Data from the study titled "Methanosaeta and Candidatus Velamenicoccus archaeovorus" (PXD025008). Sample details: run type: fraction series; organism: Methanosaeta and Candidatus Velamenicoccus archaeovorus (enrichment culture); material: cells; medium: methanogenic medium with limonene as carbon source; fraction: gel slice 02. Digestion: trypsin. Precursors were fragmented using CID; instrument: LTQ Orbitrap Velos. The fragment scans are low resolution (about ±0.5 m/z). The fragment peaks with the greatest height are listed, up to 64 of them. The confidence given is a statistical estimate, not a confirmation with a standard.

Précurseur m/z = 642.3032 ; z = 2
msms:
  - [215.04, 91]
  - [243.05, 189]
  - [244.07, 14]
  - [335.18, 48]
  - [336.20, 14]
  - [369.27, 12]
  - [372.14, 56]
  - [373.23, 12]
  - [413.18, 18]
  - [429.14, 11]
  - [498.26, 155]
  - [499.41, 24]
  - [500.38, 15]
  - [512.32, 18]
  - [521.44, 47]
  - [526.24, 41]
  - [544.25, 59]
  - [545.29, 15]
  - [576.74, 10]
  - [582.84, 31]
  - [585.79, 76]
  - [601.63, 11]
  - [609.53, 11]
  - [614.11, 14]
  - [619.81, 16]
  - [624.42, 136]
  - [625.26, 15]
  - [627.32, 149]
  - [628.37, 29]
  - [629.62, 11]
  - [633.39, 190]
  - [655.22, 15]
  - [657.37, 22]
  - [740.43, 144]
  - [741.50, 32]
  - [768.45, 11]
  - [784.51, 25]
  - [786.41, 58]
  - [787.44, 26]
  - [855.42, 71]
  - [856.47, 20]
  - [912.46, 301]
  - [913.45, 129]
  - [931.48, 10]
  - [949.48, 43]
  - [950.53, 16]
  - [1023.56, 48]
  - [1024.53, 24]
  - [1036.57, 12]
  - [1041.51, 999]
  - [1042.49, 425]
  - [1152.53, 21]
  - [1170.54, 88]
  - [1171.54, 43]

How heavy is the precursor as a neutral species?
1282.592 Da, from (m/z − 1.00728) × 2.

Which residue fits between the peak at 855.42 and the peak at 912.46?
The residue mass of glycine (G) is 57.02, which matches the gap of 57.04.

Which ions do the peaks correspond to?
  215.04 a2
  243.05 b2
  335.18 y3
  372.14 b3
  373.23 b3 M+1
  498.26 y4
  499.41 y4 M+1
  521.44 y9^2
  526.24 b5-H2O
  544.25 b5
  545.29 b5 M+1
  585.79 y10^2
  627.32 y5
  628.37 y5 M+1
  633.39 prec-H2O^2
  657.37 b6
  740.43 y6
  741.50 y6 M+1
  786.41 b7
  787.44 b7 M+1
  855.42 y7
  856.47 y7 M+1
  912.46 y8
  913.45 y8 M+1
  949.48 b8
  950.53 b8 M+1
  1023.56 y9-H2O
  1041.51 y9
  1042.49 y9 M+1
  1152.53 y10-H2O
  1170.54 y10
  1171.54 y10 M+1

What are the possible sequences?
IEEGDLEYSTK
Confidence: 99%

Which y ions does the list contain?
y3, y4, y5, y6, y7, y8, y9 and y10.

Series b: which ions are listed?
b2, b3, b5, b6, b7 and b8.

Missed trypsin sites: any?
No.